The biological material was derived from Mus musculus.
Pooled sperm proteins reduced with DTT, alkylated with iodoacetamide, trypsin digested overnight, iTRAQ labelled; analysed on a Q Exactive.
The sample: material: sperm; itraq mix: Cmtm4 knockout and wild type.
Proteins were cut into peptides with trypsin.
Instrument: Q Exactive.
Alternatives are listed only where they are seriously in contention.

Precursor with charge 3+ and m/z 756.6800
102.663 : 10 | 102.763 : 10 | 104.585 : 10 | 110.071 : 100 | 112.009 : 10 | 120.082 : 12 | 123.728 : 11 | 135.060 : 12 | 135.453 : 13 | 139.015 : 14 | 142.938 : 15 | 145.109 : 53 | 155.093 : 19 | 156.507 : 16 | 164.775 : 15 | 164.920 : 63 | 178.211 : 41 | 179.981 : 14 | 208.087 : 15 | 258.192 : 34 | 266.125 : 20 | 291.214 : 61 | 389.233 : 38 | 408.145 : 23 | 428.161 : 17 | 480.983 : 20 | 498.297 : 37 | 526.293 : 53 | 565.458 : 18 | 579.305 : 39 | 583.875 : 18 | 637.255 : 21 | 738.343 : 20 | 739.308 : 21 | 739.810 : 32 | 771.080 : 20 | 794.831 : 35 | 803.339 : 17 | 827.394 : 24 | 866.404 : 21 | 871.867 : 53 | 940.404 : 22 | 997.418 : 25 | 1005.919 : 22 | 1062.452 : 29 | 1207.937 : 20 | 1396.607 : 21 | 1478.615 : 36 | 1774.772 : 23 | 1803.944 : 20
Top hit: no peptide assigned
Measured neutral mass: 2267.018 Da